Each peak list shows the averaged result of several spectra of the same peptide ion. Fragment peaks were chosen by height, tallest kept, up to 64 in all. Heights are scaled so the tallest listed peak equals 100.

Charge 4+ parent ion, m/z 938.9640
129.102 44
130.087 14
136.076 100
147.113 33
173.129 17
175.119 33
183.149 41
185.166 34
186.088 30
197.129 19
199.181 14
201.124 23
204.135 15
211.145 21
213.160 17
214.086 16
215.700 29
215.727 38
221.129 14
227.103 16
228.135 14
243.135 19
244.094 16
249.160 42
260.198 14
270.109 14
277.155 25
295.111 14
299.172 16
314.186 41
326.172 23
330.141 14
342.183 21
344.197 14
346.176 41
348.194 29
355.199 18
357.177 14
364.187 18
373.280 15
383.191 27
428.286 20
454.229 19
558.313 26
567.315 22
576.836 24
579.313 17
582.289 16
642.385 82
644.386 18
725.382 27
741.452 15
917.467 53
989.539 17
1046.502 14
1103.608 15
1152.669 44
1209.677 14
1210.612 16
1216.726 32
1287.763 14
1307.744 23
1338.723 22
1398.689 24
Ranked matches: {"ASGNIVTFYTGLALFNSAN(deam)GHLQTEVEPFDVHFR": 0.50, "ASGNIVTFYTGLALFN(deam)SANGHLQTEVEPFDVHFR": 0.10, "something else": 0.40}
The doubt is over which residue is modified.
Fragment matches for the leading candidate:
mz,ion
136.08,immonium Y
175.12,y1
330.14,b4
558.31,y4
917.47,y7
1046.50,y8

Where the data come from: The specimen is from Escherichia coli. Ion dissociation was performed by HCD.